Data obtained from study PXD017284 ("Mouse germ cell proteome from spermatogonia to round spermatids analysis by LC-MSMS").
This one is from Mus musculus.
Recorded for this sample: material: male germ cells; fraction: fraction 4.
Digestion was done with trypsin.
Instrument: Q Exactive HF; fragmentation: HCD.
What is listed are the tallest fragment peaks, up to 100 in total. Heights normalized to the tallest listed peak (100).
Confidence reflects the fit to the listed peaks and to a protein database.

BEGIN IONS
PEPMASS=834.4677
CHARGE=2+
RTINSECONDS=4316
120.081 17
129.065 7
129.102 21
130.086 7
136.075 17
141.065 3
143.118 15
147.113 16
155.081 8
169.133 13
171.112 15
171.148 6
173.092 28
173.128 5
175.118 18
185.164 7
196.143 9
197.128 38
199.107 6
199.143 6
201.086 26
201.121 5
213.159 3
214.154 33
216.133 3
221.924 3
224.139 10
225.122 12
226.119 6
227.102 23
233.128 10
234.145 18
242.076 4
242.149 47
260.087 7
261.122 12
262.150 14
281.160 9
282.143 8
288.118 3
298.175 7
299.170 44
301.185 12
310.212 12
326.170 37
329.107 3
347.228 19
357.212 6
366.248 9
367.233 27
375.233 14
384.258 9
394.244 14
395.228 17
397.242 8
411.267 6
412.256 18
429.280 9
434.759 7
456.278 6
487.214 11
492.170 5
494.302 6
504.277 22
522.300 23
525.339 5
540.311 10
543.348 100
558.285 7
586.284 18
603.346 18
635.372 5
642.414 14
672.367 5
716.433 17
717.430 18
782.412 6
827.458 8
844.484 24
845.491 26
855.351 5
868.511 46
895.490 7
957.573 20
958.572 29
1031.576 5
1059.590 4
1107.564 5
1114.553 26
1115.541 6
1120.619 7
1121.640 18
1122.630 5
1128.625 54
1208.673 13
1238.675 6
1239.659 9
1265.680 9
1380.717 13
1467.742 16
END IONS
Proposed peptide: QLGLQPYPEVPVLSK (99%)
Molecular formula: C78H126N18O22; Monoisotopic mass: 1666.9294 Da; Bonds covered: 11 of 14; Protein: Receptor-interacting serine/threonine-protein kinase 2 (Ripk2, P58801); Species: Mus musculus; Neutral mass: 1666.921 Da
Peak labels: 147.113 -> y1+, 234.145 -> y2+, 347.228 -> y3+, 543.348 -> y5+, 642.414 -> y6+, 868.511 -> y8+, 434.759 -> y8++, 1031.576 -> y9+, 1128.625 -> y10+, 242.149 -> b2+, 299.170 -> b3+, 412.256 -> b4+, 540.311 -> b5+, 129.102 -> y1-H2O+, 130.086 -> y1-NH3+, 216.133 -> y2-H2O+, 525.339 -> y5-H2O+, 1238.675 -> y11-H2O+, 1239.659 -> y11-NH3+, 224.139 -> b2-H2O+, 225.122 -> b2-NH3+, 281.160 -> b3-H2O+, 282.143 -> b3-NH3+, 394.244 -> b4-H2O+, 395.228 -> b4-NH3+, 522.300 -> b5-H2O+, 782.412 -> b7-H2O+, 214.154 -> a2+, 384.258 -> a4+, 143.118 -> internal-LG-CO, 169.133 -> internal-VP-CO, 171.112 -> internal-LG, 173.128 -> internal-LS-CO, 185.164 -> internal-VL-CO, 197.128 -> internal-VP, 199.107 -> internal-PE-CO, 201.121 -> internal-LS, 213.159 -> internal-VL, 226.119 -> internal-QP, 227.102 -> internal-PE, 233.128 -> internal-PY-CO, 261.122 -> internal-PY, 310.212 -> internal-PVL, 326.170 -> internal-PEV, 397.242 -> internal-PVLS, 487.214 -> internal-PYPE, 586.284 -> internal-PYPEV, 635.372 -> internal-PEVPVL, 136.075 -> immonium Y